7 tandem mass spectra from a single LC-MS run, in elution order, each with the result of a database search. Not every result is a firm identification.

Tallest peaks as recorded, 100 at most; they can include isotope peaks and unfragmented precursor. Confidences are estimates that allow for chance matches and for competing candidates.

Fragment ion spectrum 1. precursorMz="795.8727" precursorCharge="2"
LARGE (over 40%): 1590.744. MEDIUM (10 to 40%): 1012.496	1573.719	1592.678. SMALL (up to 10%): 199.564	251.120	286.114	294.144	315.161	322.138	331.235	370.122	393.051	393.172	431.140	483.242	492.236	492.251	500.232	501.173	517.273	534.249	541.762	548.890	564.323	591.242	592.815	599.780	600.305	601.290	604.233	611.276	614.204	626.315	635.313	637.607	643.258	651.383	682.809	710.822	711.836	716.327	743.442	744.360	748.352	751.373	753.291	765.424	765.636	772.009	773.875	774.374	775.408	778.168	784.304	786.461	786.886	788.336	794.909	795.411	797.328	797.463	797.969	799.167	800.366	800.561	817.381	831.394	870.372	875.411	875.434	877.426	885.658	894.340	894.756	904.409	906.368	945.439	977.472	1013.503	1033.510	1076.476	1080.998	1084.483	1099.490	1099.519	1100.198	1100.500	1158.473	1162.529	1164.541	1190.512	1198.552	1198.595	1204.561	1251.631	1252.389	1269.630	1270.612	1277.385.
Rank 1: (cam)-TYAVSHTQEDLNR (confidence 0.60)
Peak annotations: {"517.27": "y4", "774.37": "y6 +QE", "875.41": "y7 +T", "1012.50": "y8 +H", "1099.52": "y9 +S", "1198.60": "y10 +V", "1269.63": "y11 +A", "635.31": "y11^2", "322.14": "b2 +(cam)-TY", "393.17": "b3 +A", "492.25": "b4 +V", "716.33": "b6 +SH", "817.38": "b7 +T", "945.44": "b8 +Q", "1251.63": "y11-18", "626.32": "y11-18^2", "294.14": "a2", "786.89": "prec-18^2", "1590.74": "prec", "1013.50": "y8 M+1"}

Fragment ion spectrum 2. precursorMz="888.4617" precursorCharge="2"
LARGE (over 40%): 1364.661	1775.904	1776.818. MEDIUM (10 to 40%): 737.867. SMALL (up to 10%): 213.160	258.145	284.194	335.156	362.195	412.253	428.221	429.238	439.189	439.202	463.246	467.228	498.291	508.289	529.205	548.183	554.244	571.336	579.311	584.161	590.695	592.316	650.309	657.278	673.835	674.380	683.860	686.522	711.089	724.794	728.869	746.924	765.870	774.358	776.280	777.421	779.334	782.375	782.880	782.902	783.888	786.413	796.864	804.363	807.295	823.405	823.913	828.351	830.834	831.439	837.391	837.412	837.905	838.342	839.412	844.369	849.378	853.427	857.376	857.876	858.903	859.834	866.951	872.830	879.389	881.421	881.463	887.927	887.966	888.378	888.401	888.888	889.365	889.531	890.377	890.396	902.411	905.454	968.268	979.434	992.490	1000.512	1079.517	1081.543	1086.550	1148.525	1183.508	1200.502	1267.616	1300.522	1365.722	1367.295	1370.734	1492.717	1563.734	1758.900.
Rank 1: LVAQPSTSSQSVQTSGAK (confidence 0.99)
Precursor error: +1.5 ppm; Explained intensity: 56%
Peak annotations: {"362.20": "y4", "463.25": "y5 +T", "777.42": "y8 +SVQ", "905.45": "y9 +Q", "992.49": "y10 +S", "1079.52": "y11 +S", "1267.62": "y13 +ST", "1364.66": "y14 +P", "1492.72": "y15 +Q", "1563.73": "y16 +A", "782.38": "y16^2", "213.16": "b2 +LV", "284.19": "b3 +A", "412.25": "b4 +Q", "1086.55": "b11", "258.15": "y3-17", "673.84": "y14-18^2", "737.87": "y15-18^2", "823.41": "y17-17^2", "579.31": "b6-17", "853.43": "b9-18", "1775.90": "prec", "782.88": "y16^2 M+1", "823.91": "y17-17^2 M+1"}

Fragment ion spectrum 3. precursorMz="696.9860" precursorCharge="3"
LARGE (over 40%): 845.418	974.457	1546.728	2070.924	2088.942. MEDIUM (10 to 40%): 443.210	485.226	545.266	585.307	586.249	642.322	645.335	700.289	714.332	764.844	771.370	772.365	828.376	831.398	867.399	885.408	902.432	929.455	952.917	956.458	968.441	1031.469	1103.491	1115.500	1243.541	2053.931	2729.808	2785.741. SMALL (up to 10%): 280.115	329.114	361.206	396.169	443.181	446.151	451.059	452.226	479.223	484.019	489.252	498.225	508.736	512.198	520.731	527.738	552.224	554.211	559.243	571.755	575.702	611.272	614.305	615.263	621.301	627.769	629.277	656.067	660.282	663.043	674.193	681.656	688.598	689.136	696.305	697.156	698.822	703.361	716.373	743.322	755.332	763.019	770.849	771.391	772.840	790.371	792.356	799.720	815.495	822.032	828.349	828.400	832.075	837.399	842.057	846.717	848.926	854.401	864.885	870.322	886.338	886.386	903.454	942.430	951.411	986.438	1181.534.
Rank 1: (cam)-KPFDPENTEEAEFHVDK (confidence 0.30); alternatively KPFD(cam)PENTEEAEFHVDK (confidence 0.20); alternatively K(cam)PFDPENTEEAEFHVDK (confidence 0.10)
The peaks do not settle the modification site.
Peak annotations (first sequence): {"361.21": "y3 +VDK", "645.34": "y5 +FH", "845.42": "y7 +AE", "974.46": "y8 +E", "1103.49": "y9 +E", "772.84": "y13^2", "545.27": "b4", "642.32": "b5 +P", "771.37": "b6 +E", "885.41": "b7 +N", "443.21": "b7^2", "986.44": "b8 +T", "1115.50": "b9 +E", "864.89": "b14^2", "828.40": "y7-17", "956.46": "y8-18", "479.22": "y8-17^2", "867.40": "b7-18", "968.44": "b8-18", "485.23": "b8-17^2", "2088.94": "prec", "586.25": "internal PFDPE", "700.29": "internal PFDPEN"}

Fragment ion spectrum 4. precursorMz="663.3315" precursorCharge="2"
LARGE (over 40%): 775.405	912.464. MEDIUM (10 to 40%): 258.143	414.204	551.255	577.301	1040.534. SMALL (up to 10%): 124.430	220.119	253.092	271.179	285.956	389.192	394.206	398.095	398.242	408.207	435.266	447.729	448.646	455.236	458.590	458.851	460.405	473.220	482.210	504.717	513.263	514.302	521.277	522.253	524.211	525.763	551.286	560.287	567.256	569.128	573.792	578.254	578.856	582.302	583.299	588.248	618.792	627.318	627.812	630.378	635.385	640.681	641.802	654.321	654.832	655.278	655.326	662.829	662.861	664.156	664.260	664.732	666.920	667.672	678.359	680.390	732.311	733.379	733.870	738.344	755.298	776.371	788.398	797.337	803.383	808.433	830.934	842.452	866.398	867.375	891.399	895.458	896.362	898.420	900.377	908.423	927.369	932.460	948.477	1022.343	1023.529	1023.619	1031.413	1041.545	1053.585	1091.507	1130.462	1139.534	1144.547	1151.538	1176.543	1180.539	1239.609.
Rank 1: (cam)-DLQHPNEFIR (confidence 0.60); alternatively D(cam)LQHPNEFIR (confidence 0.30)
The peaks do not settle the modification site.
Peak annotations (first sequence): {"435.27": "y3 +FIR", "678.36": "y5 +NE", "775.41": "y6 +P", "912.46": "y7 +H", "1040.53": "y8 +Q", "577.30": "y9^2 +L", "414.20": "b3 +(cam)-DLQ", "551.26": "b4 +H", "891.40": "b7 +PNE", "1151.54": "b9 +FI", "271.18": "y2-17", "895.46": "y7-17", "447.73": "y7-18^2", "258.14": "a2", "654.32": "prec-18^2", "654.83": "prec-17^2", "1041.55": "y8 M+1"}

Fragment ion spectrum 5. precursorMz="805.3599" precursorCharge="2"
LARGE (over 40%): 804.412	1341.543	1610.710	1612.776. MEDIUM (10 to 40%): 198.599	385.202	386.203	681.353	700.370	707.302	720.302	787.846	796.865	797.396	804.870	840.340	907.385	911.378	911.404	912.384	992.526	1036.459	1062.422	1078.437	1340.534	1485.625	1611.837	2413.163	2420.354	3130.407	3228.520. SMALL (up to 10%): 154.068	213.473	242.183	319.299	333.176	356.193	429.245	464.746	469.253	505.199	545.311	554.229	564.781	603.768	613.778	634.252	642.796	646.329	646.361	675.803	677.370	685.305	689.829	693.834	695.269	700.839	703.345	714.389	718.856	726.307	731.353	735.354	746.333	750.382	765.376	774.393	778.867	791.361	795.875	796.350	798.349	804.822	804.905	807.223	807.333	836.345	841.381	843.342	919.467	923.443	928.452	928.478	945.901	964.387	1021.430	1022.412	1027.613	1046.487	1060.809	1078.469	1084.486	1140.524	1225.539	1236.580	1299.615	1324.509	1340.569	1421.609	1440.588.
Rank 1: (cam)-LVDFGNAEDC(cam)VDAK (confidence 0.40)
Peak annotations: {"333.18": "y3 +DAK", "707.30": "y6 +DC(cam)V", "836.35": "y7 +E", "907.39": "y8 +A", "1021.43": "y9 +N", "1078.44": "y10 +G", "1225.54": "y11 +F", "1340.53": "y12 +D", "720.30": "y13^2 +V", "385.20": "b3 +(cam)-LVD", "703.35": "b6 +FGN", "774.39": "b7 +A", "1421.61": "y13-18", "242.18": "a2", "796.35": "prec-18^2"}

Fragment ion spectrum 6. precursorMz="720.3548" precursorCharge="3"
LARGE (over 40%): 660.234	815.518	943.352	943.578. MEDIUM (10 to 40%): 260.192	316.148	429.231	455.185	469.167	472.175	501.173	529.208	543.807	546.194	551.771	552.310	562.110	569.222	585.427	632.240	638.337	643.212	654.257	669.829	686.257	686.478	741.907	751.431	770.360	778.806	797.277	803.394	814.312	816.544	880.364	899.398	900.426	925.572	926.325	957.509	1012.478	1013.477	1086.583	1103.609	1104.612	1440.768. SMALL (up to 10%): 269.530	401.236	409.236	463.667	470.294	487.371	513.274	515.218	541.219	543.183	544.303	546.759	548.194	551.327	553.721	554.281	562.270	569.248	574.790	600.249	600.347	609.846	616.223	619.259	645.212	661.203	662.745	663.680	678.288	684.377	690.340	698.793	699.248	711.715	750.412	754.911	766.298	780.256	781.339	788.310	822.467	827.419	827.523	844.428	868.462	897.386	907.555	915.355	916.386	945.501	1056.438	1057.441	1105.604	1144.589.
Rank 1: (cam)-AEQC(cam)NPGELC(cam)QETVLLIK (confidence 0.60); alternatively AE(cam)QC(cam)NPGELC(cam)QETVLLIK (confidence 0.10)
The peaks do not settle the modification site.
Peak annotations (first sequence): {"260.19": "y2 +IK", "585.43": "y5 +VLL", "686.48": "y6 +T", "815.52": "y7 +E", "943.58": "y8 +Q", "1103.61": "y9 +C(cam)", "552.31": "y9^2", "750.41": "y13^2", "546.19": "b4", "660.23": "b5 +N", "814.31": "b7 +PG", "943.35": "b8 +E", "1056.44": "b9 +L", "925.57": "y8-18", "1086.58": "y9-17", "643.21": "b5-17", "797.28": "b7-17", "926.33": "b8-17", "632.24": "a5", "915.36": "a8", "1057.44": "b9 M+1"}

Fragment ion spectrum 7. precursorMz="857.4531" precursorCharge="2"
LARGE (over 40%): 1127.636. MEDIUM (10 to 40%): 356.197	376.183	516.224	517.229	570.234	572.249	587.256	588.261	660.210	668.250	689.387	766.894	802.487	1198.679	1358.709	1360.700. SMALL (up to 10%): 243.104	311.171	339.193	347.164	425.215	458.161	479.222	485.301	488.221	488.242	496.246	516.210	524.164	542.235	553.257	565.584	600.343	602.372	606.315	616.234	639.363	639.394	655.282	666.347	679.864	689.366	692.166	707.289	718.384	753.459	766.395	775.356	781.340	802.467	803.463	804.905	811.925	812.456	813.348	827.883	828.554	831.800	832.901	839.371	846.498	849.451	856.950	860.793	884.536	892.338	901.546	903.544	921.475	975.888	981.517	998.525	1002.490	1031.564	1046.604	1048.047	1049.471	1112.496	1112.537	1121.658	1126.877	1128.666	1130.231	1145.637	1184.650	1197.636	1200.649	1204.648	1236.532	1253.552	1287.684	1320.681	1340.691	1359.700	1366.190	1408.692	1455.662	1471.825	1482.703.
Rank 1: (cam)-NALC(cam)APEVISLINSR (confidence 0.70)
Peak annotations: {"602.37": "y5", "689.39": "y6 +S", "802.49": "y7 +I", "901.55": "y8 +V", "1127.64": "y10 +PE", "1198.68": "y11 +A", "1358.71": "y12 +C(cam)", "679.86": "y12^2", "243.10": "b2 +(cam)-NA", "356.20": "b3 +L", "516.22": "b4 +C(cam)", "587.26": "b5 +A", "813.35": "b7 +PE", "1112.54": "b10 +VIS", "884.54": "y8-17", "1340.69": "y12-18", "570.23": "b5-17", "1320.68": "b12-18"}

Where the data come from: The sample comes from Mus musculus. The study asks how loss of LRRC23, a protein needed to stabilise the sperm axoneme, changes the sperm proteome. Whole sperm from Lrrc23 wild-type and knockout mice were compared by label-free proteomics, one run per genotype. Experimental condition: material: sperm; genotype: wild type; extract: urea lysate, trypsin digest. Digested with trypsin. The measurements were made on timsTOF Pro.